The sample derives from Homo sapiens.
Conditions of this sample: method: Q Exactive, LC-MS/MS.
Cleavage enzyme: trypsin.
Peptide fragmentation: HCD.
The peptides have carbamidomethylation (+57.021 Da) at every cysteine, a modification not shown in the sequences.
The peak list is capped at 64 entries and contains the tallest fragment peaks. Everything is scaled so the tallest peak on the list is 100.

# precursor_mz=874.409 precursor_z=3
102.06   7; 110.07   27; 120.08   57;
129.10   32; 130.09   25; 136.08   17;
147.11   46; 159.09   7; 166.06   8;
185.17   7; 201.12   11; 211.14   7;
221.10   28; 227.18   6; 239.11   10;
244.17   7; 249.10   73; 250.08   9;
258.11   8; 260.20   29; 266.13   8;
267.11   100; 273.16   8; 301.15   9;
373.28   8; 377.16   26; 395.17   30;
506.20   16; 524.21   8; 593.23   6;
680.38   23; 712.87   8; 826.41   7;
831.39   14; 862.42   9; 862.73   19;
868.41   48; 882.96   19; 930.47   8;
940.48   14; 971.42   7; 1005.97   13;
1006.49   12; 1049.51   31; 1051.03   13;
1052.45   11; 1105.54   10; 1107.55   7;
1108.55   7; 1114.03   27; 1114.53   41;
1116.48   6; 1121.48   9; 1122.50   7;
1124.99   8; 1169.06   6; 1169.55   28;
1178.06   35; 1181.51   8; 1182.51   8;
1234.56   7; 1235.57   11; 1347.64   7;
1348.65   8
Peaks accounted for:
147.11  y1 +K
260.20  y2 +I
373.28  y3 +L
680.38  y5 +CF
826.41  y13++
882.96  y14++ +I
940.48  y15++ +D
1049.51  y17++ +SM
1114.03  y18++ +E
1178.06  y19++ +Q
831.39  y20+++ +H
267.11  b2 +EH
395.17  b3 +Q
524.21  b4 +E
971.42  b16++
1181.51  b19++ +CFL
129.10  y1-H2O
130.09  y1-NH3
1169.06  y19-H2O++
1169.55  y19-NH3++
249.10  b2-H2O
377.16  b3-H2O
506.20  b4-H2O
593.23  b5-H2O
102.06  a1
239.11  a2
868.41  precursor-H2O+++
227.18  int(LI)
258.11  int(QE)
266.13  int(HQ)
110.07  immonium H
120.08  immonium F
1114.53  y18++ iso1
Likeliest peptide: EHQESMDINNPRDFIDCFLIK
Probability: 99%
Next best: none
Matched intensity: 73% | Taxon: Homo sapiens | Neutral mass: 2620.205 Da | Residues the ladder does not order: S5-M6, N9-D16, C17-F18